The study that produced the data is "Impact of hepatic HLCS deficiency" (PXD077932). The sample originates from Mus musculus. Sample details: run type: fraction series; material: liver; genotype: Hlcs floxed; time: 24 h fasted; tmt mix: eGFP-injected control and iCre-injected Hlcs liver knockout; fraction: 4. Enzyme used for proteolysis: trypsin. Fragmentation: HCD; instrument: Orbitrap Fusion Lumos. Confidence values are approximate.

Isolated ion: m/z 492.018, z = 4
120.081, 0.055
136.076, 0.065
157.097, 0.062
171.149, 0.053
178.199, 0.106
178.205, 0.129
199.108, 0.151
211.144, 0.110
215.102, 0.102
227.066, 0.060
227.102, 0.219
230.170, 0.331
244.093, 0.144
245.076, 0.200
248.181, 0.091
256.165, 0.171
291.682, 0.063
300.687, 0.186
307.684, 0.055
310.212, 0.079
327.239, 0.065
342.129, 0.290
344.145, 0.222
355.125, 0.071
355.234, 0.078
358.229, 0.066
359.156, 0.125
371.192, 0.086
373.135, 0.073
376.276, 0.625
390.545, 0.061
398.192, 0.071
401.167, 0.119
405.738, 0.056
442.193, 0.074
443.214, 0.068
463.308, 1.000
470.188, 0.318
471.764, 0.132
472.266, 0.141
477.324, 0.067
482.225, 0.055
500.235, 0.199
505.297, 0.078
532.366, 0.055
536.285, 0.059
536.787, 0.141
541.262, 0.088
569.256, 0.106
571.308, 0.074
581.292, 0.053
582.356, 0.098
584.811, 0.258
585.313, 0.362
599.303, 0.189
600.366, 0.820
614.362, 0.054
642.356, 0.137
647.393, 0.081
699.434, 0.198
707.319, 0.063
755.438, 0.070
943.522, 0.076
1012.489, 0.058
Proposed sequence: VGVVDEVVPEDQVHSK(tmt) 99%
PTMs: a TMT 6/10/11-plex tag on K16
Molecular formula: C83[13C]4H142N21[15N]O29
Theoretical neutral mass: 1964.0418 Da
Intensity explained: 74%
Bond coverage: 11 of 15
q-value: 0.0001
Protein: Enoyl-CoA delta isomerase 1, mitochondrial (Eci1, P42125)
Measured neutral mass: 1964.043 Da
Residues whose order the peaks leave open: V1-G2, D5-E6, D11-Q12
Annotated peaks: b2 = 157.097 | int. PE-CO = 199.108 | int. VD = 215.102 | int. DE-H2O = 227.066 | int. PE = 227.102 | tag ion = 230.170 | int. DQ = 244.093 | int. DE = 245.076 | b3 = 256.165 | y3-H2O^2+ = 291.682 | y3^2+ = 300.687 | a4 = 327.239 | int. PED = 342.129 | int. VDE = 344.145 | int. EDQ-H2O = 355.125 | b4 = 355.234 | int. GVVD = 371.192 | int. EDQ = 373.135 | y1 = 376.276 | y5-NH3^2+ = 405.738 | int. VVDE = 443.214 | y2 = 463.308 | int. PEDQ = 470.188 | y6^2+ = 471.764 | y6^2+ isotope = 472.266 | y7^2+ = 536.285 | int. PEDQV = 569.256 | a6 = 571.308 | b6-H2O = 581.292 | y3-H2O = 582.356 | y8^2+ = 584.811 | y8^2+ isotope = 585.313 | b6 = 599.303 | y3 = 600.366 | y4 = 699.434